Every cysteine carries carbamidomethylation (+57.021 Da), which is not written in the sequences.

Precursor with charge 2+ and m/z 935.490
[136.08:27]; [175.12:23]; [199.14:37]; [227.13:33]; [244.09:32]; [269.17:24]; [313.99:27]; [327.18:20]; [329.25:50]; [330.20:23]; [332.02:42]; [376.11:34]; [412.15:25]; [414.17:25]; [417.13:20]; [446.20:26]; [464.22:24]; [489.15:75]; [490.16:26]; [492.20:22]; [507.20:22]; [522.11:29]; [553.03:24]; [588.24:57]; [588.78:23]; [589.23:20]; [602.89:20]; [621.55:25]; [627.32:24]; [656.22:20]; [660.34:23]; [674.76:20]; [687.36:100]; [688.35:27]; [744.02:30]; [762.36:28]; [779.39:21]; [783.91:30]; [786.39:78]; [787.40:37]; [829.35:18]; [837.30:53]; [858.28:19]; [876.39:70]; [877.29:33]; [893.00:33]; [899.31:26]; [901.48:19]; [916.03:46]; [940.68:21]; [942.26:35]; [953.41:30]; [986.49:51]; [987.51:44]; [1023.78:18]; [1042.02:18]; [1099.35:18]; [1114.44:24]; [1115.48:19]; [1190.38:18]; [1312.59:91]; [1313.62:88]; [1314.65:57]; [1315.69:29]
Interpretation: ILSDEPTQSLVVVCPGR
How sure: confident, 99%
Modified residues: only the fixed ones
Chemical formula: C80H136N22O27S
Calculated monoisotopic mass: 1868.9666 Da
Matched intensity: 43%
Bond coverage: 11 of 16
Protein match: Aldose 1-epimerase (Tery_3963, Q10XN6)
Location: 12-28
Neutral mass: 1868.965 Da
Specificity: one end was not made by the enzyme
Matched peaks:
[136.08:27] <?>; [175.12:23] <y(1)>; [199.14:37] <a(2)>; [227.13:33] <b(2)>; [244.09:32] <?>; [269.17:24] <?>; [313.99:27] <?>; [327.18:20] <?>; [329.25:50] <y(3)>; [330.20:23] <?>; [332.02:42] <?>; [376.11:34] <?>; [412.15:25] <b(4)-NH3>; [414.17:25] <?>; [417.13:20] <?>; [446.20:26] <?>; [464.22:24] <?>; [489.15:75] <y(4)>; [490.16:26] <y(4) 13C>; [492.20:22] <?>; [507.20:22] <?>; [522.11:29] <?>; [553.03:24] <?>; [588.24:57] <y(5)>; [588.78:23] <?>; [589.23:20] <?>; [602.89:20] <?>; [621.55:25] <?>; [627.32:24] <a(6)>; [656.22:20] <?>; [660.34:23] <?>; [674.76:20] <?>; [687.36:100] <y(6)>; [688.35:27] <y(6) 13C>; [744.02:30] <?>; [762.36:28] <?>; [779.39:21] <y(14)^2>; [783.91:30] <?>; [786.39:78] <y(7)>; [787.40:37] <y(7) 13C>; [829.35:18] <?>; [837.30:53] <?>; [858.28:19] <?>; [876.39:70] <?>; [877.29:33] <?>; [893.00:33] <?>; [899.31:26] <?>; [901.48:19] <?>; [916.03:46] <?>; [940.68:21] <?>; [942.26:35] <?>; [953.41:30] <b(9)-H2O>; [986.49:51] <y(9)>; [987.51:44] <?>; [1023.78:18] <?>; [1042.02:18] <?>; [1099.35:18] <?>; [1114.44:24] <y(10)>; [1115.48:19] <y(10) 13C>; [1190.38:18] <?>; [1312.59:91] <y(12)>; [1313.62:88] <y(12) 13C>; [1314.65:57] <?>; [1315.69:29] <?>

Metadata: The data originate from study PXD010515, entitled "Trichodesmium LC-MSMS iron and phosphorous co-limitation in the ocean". Taxon: Trichodesmium erythraeum IMS101. Recorded for this sample: strain: IMS101. Peptides were produced with trypsin as the protease. Run on Orbitrap Fusion. Fragment tolerance: 0.5 m/z.